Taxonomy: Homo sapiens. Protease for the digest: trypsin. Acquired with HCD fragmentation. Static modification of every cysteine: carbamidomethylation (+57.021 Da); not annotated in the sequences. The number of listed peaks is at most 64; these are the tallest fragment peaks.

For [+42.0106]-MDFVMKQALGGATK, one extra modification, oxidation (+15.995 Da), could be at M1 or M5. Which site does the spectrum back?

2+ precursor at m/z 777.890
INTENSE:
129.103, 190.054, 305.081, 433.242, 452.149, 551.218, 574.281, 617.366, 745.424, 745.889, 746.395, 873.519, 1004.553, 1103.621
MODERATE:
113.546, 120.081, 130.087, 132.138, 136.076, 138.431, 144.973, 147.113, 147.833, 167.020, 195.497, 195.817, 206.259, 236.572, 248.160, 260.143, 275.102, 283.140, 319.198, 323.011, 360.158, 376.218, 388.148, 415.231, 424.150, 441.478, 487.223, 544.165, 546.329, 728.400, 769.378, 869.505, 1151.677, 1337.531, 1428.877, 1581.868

For b3 at 452.149, b4 at 551.218 and y10 at 1004.553, M1 gives a match and placement on M5 gives none. Site: M1. Peptide: [+42.0106]-M[+15.9949]DFVMKQALGGATK.

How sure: 0.99
What each peak is: imm(F) at 120.081; y1-H2O at 129.103; y1-NH3 at 130.087; y1 at 147.113; b1 at 190.054; y2 at 248.160; MK internal at 260.143; b2 at 305.081; y3 at 319.198; y4 at 376.218; b3-CH4SO at 388.148; y5-H2O at 415.231; a3 at 424.150; y5 at 433.242; b3 at 452.149; b4-CH4SO at 487.223; y6 at 546.329; b4 at 551.218; y7 at 617.366; y8-NH3 at 728.400; y8 at 745.424; precursor-CH4SO++ at 745.889; precursor-CH4SO++ isotope at 746.395; precursor-NH3++ at 769.378; y9 at 873.519; y10 at 1004.553; y11 at 1103.621